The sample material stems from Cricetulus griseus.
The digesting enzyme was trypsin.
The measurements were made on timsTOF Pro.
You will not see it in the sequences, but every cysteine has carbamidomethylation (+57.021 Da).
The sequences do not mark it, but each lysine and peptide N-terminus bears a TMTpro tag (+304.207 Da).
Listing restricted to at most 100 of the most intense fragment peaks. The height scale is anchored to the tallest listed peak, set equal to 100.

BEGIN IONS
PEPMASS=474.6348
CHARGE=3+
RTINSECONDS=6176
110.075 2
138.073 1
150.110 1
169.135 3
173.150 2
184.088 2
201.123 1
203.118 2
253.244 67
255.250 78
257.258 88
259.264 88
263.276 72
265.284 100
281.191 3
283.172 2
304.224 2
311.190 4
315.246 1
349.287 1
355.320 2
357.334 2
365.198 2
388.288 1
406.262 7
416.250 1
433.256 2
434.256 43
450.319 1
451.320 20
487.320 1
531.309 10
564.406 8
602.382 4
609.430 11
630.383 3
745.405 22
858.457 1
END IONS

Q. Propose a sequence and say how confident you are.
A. EPVDIIK - 99%

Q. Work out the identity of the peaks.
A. 451.320: y1 | 564.406: y2 | 434.256: b1 | 531.309: b2 | 630.383: b3 | 745.405: b4 | 406.262: a1 | 602.382: a3

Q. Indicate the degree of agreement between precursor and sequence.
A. Error in ppm: +2.7 (calculated m/z 474.6335).

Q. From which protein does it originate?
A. Succinate--CoA ligase [ADP-forming] subunit beta, mitochondrial (Sucla2, A0A3L7GQL3), residues 206 to 212.

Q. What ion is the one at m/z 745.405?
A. That peak, m/z 745.405, is b4: the first 4 residues (EPVD), charge 1+.